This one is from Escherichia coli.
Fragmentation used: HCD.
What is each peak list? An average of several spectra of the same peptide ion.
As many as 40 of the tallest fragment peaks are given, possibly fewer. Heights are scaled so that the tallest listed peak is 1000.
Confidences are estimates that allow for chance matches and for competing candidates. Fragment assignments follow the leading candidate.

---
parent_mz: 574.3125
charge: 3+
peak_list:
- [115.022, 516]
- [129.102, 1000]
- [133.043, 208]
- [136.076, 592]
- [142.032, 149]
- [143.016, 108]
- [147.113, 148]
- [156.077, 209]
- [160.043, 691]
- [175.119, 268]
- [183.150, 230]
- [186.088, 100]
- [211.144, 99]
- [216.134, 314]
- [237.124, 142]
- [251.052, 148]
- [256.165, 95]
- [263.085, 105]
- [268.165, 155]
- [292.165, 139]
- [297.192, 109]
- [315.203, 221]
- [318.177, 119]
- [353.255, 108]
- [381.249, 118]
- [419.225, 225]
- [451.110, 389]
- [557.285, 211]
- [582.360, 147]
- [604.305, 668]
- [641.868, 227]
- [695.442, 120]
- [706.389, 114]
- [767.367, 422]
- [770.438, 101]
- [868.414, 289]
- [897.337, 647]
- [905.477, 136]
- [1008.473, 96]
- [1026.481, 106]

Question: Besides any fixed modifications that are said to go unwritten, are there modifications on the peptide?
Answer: None to report.

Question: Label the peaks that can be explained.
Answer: 147.11 -> y1 +K, 318.18 -> y3 +GN, 419.23 -> y4 +T, 604.31 -> y6 +GQ, 767.37 -> y7 +Y, 868.41 -> y8 +T, 1026.48 -> y10 +SA, 216.13 -> b2 +SK, 315.20 -> b3 +V, 582.36 -> b6 +PLG, 695.44 -> b7 +L, 129.10 -> y1-H2O, 1008.47 -> y10-H2O, 297.19 -> b3-H2O, 268.17 -> int. PLG, 381.25 -> int. PLGL, 136.08 -> Y immonium

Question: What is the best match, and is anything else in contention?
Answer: SKVPLGLSATYGQTGNK (confidence 99%)

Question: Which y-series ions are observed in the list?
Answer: y1, y3, y4, y6, y7, y8 and y10.

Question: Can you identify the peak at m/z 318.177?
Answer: The annotation at m/z 318.177 is y3, which stands for the last 3 residues (GNK), charge 1+.

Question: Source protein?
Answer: Uncharacterized fimbrial-like protein YdeQ (ydeQ, P77588), residues 271 to 287.